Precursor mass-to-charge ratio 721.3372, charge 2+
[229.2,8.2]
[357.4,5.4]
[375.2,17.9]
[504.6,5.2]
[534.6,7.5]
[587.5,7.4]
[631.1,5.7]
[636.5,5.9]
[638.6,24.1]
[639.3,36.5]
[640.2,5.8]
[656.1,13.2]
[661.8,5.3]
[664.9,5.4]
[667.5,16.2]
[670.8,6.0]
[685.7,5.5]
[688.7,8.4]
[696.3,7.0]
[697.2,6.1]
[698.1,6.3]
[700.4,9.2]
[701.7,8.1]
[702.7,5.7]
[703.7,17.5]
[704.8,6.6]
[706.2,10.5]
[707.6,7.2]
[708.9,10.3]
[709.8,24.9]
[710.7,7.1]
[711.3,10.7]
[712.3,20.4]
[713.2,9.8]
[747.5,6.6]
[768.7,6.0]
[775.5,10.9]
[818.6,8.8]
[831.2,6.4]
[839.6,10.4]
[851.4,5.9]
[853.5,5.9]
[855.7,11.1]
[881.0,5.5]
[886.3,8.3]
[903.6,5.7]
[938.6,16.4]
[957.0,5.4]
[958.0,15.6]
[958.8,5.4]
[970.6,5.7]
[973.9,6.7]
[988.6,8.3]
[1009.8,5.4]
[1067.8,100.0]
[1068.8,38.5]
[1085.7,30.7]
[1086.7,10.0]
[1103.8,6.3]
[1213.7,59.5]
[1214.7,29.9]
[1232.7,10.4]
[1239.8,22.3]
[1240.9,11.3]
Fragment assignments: 375.2 = b(4), 504.6 = y(4), 534.6 = y(9)++, 587.5 = b(6), 656.1 = y(12)++ or b(12)++, 667.5 = y(5), 712.3 = precursor-H2O++, 747.5 = a(8), 768.7 = y(6), 775.5 = b(8), 855.7 = y(7), 938.6 = b(9), 970.6 = y(8), 1067.8 = y(9), 1068.8 = y(9) isotope, 1085.7 = b(10), 1086.7 = b(10) isotope, 1213.7 = b(11), 1214.7 = b(11) isotope, 1239.8 = y(11), 1240.9 = y(11) isotope
Shortlist: {"MAGDPDSTYFKPL": "99%"}
Modifications: none; Chemical formula: C65H96N14O21S; Explained intensity: 53%; Backbone bonds with an ion: 9 of 12; Neutral mass: 1440.660 Da

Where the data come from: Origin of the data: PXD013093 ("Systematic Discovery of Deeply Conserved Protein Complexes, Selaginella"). The sample comes from Selaginella moellendorffii. The protein sample was treated with trypsin for digestion. Spectra were acquired on Orbitrap Fusion Lumos. Expect fragment mass errors of up to 0.5 m/z.